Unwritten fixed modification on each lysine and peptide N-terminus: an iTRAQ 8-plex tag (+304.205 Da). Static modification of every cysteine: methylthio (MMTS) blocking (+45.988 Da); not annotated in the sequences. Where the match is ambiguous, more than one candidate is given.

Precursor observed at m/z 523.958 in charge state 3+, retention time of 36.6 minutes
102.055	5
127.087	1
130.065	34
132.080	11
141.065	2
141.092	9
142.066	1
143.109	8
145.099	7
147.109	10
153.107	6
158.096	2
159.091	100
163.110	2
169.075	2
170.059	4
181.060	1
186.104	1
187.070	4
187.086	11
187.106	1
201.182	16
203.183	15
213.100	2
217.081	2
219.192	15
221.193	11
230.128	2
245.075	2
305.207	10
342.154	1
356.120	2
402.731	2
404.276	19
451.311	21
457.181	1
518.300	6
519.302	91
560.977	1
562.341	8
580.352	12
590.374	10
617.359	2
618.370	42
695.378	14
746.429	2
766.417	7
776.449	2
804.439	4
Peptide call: VDVWADEK (prob. 90%)
Formula: C57[13C]14H112N16[15N]2O21
Explained intensity: 65%
Bond coverage: 7 of 7
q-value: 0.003
Residues whose order the peaks leave open: none
Fragment assignments: Imm-E 102.055; Imm-W 159.091; AD internal 187.070; DE-CO internal 217.081; DE internal 245.075; whole tag 305.207; b1 404.276; y1 451.311; b2 519.302; y2-H2O 562.341; y2 580.352; a3 590.374; b3 618.370; y3 695.378; y4 766.417; a4 776.449; b4 804.439

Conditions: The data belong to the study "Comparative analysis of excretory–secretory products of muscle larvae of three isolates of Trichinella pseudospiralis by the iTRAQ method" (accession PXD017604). Material from Trichinella pseudospiralis was analysed. Excretory-secretory products of muscle larvae from three geographic isolates of Trichinella pseudospiralis (Russia, USA, Australia) were compared by iTRAQ-based quantitative proteomics. Each isolate was labelled with two iTRAQ channels, and all six were pooled, so every run holds all isolates. Sample details: material: excretory-secretory products of muscle larvae; time: muscle larva stage; isolates mixed: USA, Australia, Russia (2 channels each). Digest: trypsin. For these measurements the instrument was Q Exactive.